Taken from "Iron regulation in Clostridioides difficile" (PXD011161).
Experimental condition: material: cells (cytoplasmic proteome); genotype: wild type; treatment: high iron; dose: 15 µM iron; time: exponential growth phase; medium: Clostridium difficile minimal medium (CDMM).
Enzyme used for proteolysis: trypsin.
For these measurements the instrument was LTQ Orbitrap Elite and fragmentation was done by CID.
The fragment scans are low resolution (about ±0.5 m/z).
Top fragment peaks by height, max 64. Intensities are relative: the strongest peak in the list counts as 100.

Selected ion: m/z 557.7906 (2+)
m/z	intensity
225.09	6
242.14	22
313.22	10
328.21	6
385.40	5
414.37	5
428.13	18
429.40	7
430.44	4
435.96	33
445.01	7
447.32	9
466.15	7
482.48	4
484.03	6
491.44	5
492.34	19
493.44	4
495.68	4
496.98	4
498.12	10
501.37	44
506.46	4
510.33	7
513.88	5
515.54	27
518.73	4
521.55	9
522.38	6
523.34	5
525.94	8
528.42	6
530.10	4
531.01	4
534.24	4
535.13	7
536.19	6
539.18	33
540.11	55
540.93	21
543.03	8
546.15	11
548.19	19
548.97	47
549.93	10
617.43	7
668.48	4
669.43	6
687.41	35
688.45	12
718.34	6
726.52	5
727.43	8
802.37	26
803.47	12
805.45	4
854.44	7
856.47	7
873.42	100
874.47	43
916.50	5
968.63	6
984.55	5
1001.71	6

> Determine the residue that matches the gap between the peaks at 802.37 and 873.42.
For a gap of 71.05, the match is alanine (A), with residue mass 71.04.

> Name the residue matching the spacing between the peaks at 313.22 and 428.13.
The gap equals 114.91 and corresponds to aspartate (D), which has a residue mass of 115.03.

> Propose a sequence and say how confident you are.
1) IQADPDSIQK 99%

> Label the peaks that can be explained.
b2-NH3 225.09
b2 242.14
b3 313.22
b4 428.13
y9-H2O²⁺ 492.34
y9²⁺ 501.37
precursor-H2O²⁺ 548.97
y6-H2O 669.43
y6 687.41
y6 isotope 688.45
b7 727.43
y7 802.37
y7 isotope 803.47
y8-NH3 856.47
y8 873.42
y8 isotope 874.47